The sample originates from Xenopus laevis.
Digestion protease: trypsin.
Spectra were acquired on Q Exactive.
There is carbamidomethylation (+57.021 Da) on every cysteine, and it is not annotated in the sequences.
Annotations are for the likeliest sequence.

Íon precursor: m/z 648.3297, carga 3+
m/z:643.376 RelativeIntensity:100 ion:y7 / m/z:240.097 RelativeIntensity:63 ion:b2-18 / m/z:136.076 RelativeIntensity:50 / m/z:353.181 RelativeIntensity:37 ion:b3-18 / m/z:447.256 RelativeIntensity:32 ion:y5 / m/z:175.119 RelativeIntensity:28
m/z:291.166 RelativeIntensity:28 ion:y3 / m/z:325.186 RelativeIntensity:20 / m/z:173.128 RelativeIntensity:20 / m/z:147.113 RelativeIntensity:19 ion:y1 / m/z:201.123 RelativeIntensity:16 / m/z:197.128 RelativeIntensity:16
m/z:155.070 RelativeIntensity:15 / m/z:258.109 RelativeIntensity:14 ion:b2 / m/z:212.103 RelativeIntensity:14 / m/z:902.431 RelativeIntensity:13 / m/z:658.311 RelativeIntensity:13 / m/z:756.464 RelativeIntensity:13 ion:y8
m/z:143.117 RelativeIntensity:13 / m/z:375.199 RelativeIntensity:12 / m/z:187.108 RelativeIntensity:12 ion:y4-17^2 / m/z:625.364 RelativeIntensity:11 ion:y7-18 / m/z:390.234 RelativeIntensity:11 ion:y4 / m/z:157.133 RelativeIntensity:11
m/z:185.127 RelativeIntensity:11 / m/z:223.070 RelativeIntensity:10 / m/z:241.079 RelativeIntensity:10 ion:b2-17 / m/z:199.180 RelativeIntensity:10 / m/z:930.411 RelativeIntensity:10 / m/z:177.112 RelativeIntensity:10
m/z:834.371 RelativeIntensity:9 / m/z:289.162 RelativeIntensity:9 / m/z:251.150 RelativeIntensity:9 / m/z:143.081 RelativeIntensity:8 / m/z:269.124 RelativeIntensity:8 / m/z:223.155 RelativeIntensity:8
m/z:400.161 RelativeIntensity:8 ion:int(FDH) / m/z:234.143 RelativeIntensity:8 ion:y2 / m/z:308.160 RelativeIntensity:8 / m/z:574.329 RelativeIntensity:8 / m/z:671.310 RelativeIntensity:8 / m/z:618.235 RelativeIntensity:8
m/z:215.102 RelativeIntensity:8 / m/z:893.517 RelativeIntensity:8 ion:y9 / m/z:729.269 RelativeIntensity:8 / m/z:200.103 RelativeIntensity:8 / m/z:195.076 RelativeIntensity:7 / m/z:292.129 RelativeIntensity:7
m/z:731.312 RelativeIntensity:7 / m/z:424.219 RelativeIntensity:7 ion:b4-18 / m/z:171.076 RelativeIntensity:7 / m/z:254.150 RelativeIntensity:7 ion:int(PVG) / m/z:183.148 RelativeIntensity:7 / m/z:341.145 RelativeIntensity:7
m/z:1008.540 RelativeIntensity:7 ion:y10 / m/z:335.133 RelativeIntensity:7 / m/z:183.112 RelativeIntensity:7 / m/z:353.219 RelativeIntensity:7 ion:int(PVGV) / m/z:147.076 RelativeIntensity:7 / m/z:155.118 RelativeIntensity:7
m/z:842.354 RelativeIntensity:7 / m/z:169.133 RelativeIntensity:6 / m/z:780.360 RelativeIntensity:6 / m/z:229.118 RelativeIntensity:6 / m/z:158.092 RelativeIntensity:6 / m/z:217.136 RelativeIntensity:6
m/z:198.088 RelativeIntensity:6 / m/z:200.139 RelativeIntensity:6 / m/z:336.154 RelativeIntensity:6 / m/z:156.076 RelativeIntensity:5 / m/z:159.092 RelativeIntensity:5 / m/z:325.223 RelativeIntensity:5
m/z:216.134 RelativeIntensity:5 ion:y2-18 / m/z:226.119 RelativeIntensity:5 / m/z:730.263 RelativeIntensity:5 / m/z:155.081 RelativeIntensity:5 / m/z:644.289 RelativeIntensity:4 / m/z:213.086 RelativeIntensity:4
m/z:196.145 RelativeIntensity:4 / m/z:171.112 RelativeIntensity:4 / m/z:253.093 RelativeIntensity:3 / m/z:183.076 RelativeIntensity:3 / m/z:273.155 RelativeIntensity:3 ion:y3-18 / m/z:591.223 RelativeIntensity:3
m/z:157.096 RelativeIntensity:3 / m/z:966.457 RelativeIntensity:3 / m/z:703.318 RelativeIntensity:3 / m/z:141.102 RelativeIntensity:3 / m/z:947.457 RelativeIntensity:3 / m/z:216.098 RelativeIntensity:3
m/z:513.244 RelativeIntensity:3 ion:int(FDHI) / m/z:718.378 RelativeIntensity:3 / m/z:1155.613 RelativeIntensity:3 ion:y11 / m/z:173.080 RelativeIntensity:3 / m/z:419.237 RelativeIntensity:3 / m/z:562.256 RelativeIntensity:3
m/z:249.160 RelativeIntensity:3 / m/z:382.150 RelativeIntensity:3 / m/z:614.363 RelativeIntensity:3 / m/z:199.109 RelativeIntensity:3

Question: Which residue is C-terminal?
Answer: Lysine (K)

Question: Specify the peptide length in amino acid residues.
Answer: Number of residues: 18.

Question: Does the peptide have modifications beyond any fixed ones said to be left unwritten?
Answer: No, none.

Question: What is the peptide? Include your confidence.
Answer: EQLAQSMFDHIPVGVGSK (prob. 99%)